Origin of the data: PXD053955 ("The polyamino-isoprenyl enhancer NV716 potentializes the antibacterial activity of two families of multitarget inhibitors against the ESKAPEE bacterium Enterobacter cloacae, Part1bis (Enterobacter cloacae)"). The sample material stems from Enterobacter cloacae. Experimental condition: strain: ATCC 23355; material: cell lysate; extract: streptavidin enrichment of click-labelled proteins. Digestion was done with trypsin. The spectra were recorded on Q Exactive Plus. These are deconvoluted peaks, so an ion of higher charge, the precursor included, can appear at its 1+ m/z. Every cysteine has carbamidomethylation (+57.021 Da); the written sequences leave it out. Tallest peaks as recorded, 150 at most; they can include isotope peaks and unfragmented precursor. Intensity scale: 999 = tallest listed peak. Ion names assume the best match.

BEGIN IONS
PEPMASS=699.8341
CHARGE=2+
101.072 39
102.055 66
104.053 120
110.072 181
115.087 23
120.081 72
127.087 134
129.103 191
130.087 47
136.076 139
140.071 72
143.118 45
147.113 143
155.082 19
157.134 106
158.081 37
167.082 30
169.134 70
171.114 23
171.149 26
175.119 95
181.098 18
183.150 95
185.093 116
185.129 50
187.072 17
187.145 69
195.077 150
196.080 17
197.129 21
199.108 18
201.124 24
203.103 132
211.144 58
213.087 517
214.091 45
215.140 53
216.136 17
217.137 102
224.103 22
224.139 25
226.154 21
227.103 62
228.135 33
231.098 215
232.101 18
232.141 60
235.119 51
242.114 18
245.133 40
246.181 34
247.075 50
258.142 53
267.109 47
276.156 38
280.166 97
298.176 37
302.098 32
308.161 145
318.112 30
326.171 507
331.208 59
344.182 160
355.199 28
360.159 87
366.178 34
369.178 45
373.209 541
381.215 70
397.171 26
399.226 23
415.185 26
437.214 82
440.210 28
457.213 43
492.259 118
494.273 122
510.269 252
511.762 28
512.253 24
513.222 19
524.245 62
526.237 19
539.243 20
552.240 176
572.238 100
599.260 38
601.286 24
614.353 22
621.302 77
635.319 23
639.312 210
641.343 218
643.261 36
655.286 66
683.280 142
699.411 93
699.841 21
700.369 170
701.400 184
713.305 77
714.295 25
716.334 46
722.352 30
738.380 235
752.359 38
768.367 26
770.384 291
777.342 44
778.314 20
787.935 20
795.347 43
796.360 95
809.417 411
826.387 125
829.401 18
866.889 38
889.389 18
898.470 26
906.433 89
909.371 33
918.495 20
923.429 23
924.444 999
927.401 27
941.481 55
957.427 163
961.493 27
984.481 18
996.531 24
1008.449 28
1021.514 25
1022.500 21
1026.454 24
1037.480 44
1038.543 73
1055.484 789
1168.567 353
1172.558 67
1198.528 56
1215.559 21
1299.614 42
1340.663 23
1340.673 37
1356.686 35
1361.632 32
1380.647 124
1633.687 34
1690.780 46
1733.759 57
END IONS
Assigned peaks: a1 = 102.055, immonium M = 104.053, immonium H = 110.072, y1-H2O = 129.103, y1-NH3 = 130.087, internal AV-CO = 143.118, y1 = 147.113, internal AV = 171.114, internal DA = 187.072, internal TL-CO = 187.145, internal TL-H2O = 197.129, internal PE-CO = 199.108, a2 = 203.103, b2-H2O = 213.087, b2-H2O iso1 = 214.091, internal TL = 215.140, internal LM-CO = 217.137, internal PE = 227.103, b2 = 231.098, b2 iso1 = 232.101, internal HP = 235.119, internal LM = 245.133, internal MD = 247.075, y2-H2O = 258.142, internal EH = 267.109, y2 = 276.156, internal MDA = 318.112, b3-H2O = 326.171, b3 = 344.182, y3-H2O = 355.199, internal LMD = 360.159, internal VEH = 366.178, y3 = 373.209, internal DAVE = 415.185, internal AVEH = 437.214, b4-H2O = 457.213, y4-H2O = 492.259, y4 = 510.269, b5-H2O = 572.238, y5-H2O = 621.302, y5 = 639.312, y6 = 738.380, y7 = 809.417, y8-H2O = 906.433, y8 = 924.444, b9-H2O = 1008.449, b9 = 1026.454, y9-H2O = 1037.480, y9 = 1055.484, y10 = 1168.567
Peptide: ETLMDAVEHPEK
Match probability: 0.99
Modified residues: none; Elemental formula: C59H95N15O22S; Mass error: +2.8 ppm; Intensity explained: 57%; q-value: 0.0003; From protein: Autonomous glycyl radical cofactor (grcA, A0A7H8UED2); Taxon: Enterobacter cloacae; Measured neutral mass: 1397.654 Da; Order not shown by the fragments: E1-T2